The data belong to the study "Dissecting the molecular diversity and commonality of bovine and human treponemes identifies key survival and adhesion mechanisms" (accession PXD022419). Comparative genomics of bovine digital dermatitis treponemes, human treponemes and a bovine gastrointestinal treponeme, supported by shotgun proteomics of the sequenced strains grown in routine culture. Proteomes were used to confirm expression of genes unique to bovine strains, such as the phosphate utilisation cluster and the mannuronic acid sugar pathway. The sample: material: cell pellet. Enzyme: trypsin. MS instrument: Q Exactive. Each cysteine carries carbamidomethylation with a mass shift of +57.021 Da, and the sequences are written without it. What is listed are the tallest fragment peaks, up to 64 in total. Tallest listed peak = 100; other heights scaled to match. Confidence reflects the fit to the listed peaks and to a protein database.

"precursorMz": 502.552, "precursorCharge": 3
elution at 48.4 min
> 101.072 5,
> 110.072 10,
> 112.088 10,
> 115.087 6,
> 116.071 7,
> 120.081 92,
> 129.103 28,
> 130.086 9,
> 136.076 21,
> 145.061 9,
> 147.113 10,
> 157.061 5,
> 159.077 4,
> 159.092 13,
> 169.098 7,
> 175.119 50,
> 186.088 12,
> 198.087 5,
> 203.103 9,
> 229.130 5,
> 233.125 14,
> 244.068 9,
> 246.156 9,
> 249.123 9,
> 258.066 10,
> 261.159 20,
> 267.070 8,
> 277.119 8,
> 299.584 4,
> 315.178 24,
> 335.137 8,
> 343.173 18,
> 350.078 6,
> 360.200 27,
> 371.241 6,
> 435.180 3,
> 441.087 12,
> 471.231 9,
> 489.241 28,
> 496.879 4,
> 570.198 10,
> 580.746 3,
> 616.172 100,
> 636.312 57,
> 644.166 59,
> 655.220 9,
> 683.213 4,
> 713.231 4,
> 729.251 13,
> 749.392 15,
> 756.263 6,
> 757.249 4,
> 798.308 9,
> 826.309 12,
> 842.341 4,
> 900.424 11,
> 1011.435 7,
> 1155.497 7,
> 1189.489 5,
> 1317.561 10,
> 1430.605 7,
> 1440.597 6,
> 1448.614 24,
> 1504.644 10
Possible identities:
1) GSATCELIFENAR plus a calcium ion in place of two protons (+37.947 Da), site not determined (very likely)
Protein: Cyclohex-1-ene-1-carbonyl-CoA dehydrogenase (bcd, A0A0B7GY05) | Residues: 208-220 | Observed mass: 1504.634 Da
Ion assignments:
| m/z | ion |
|---|---|
| 112.088 | R-NH3 immonium |
| 120.081 | F immonium |
| 145.061 | b2 |
| 159.077 | internal SA |
| 175.119 | y1 |
| 186.088 | internal NA |
| 198.087 | b3-H2O |
| 229.130 | y2-NH3 |
| 246.156 | y2 |
| 249.123 | internal FE-CO |
| 261.159 | internal IF |
| 277.119 | internal FE |
| 343.173 | y3-NH3 |
| 360.200 | y3 |
| 471.231 | y4-H2O |
| 489.241 | y4 |
| 496.879 | precursor-NH3+++ |
| 616.172 | a6 |
| 636.312 | y5 |
| 644.166 | b6 |
| 729.251 | a7 |
| 749.392 | y6 |
| 757.249 | b7 |
| 1189.489 | y9 |
| 1430.605 | y12-H2O |
| 1448.614 | y12 |